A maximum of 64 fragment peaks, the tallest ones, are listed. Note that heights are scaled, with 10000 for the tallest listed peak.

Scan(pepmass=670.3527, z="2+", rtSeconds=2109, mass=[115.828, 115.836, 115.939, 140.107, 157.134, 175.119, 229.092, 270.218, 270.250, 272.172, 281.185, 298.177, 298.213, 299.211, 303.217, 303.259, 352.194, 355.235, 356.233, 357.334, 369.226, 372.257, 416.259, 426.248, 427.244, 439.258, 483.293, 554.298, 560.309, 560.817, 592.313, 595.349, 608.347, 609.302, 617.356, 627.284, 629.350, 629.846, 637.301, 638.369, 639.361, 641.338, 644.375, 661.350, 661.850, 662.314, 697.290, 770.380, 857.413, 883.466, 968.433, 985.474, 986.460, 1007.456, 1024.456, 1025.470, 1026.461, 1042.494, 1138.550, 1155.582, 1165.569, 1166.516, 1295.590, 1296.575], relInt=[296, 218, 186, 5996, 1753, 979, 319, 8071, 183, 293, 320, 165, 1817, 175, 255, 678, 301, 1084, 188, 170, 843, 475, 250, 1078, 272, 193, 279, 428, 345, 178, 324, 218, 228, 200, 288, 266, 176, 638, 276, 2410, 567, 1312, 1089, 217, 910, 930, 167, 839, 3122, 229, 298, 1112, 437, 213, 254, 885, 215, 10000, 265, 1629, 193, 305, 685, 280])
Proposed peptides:
1. K[+56.0262]LGQSESQGPPR - 85%
Modifications: propionylation on K1 | Elemental formula: C56H94N18O20 | Monoisotopic mass: 1338.6892 Da | Precursor error: +1.2 ppm | Explained intensity: 61% | Backbone bonds with an ion: 10 of 11 | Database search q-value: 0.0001 | Protein's organism: Homo sapiens | Observed mass: 1338.691 Da
Assigned peaks: 157.134 a1, 175.119 y1, 270.218 a2, 272.172 y2, 281.185 b2-NH3, 298.213 b2, 355.235 b3, 369.226 y3, 426.248 y4, 483.293 b4, 641.338 y6, 661.350 parent-H2O 2+, 770.380 y7, 857.413 y8, 985.474 y9, 1025.470 y10-NH3, 1042.494 y10, 1138.550 y11-NH3, 1155.582 y11

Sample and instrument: The material is from Homo sapiens. Sample conditions: strain: U2OS; material: cells (histone gel bands from total extract). Proteolysis: trypsin. Measured on Q Exactive HF (HCD).